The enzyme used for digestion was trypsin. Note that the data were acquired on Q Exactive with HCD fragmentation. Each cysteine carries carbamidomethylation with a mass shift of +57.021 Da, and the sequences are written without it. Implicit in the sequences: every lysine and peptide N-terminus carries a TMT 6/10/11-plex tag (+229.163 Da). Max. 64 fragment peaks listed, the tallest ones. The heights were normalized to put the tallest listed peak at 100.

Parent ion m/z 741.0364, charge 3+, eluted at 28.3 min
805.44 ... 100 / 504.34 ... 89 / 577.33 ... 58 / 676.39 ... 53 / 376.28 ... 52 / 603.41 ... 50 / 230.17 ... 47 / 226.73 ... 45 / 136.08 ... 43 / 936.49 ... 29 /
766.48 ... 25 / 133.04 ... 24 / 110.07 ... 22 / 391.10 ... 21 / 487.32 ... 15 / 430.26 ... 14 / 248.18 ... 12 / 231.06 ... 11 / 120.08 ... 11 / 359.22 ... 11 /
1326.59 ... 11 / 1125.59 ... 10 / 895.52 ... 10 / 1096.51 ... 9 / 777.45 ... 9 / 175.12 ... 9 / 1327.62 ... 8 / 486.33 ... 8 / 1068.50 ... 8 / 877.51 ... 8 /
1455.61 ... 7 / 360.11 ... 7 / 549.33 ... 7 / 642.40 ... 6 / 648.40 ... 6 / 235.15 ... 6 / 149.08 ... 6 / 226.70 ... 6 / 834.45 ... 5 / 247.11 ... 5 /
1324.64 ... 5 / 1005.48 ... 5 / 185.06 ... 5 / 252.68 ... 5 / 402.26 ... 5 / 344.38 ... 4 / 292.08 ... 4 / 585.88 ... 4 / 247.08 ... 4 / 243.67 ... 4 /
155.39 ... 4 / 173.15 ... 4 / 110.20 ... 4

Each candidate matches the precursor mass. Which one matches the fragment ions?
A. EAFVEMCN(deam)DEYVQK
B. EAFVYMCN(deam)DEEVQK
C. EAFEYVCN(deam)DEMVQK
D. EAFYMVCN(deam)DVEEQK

Option: A; peptide: EAFVEMCN(deam)DEYVQK.

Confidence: 0.85
Close rivals: EAFVEMCNDEYVQK via the M+1 peak, 0.10
What each peak is under the best match:
| m/z | ion |
|---|---|
| 376.28 | y1+ |
| 504.34 | y2+ |
| 252.68 | y2++ |
| 603.41 | y3+ |
| 766.48 | y4+ |
| 895.52 | y5+ |
| 1125.59 | y7+ |
| 359.22 | b1+ |
| 430.26 | b2+ |
| 577.33 | b3+ |
| 676.39 | b4+ |
| 805.44 | b5+ |
| 936.49 | b6+ |
| 1096.51 | b7+ |
| 1326.59 | b9+ |
| 1455.61 | b10+ |
| 486.33 | y2-H2O+ |
| 487.32 | y2-NH3+ |
| 877.51 | y5-H2O+ |
| 402.26 | a2+ |
| 549.33 | a3+ |
| 648.40 | a4+ |
| 777.45 | a5+ |
| 231.06 | int(N(deam)D) |
| 292.08 | int(MC) |
| 360.11 | int(N(deam)DE) |
| 391.10 | int(CN(deam)D) |
| 120.08 | F immonium |
| 133.04 | C(cam) immonium |
| 136.08 | Y immonium |
| 230.17 | intact tag |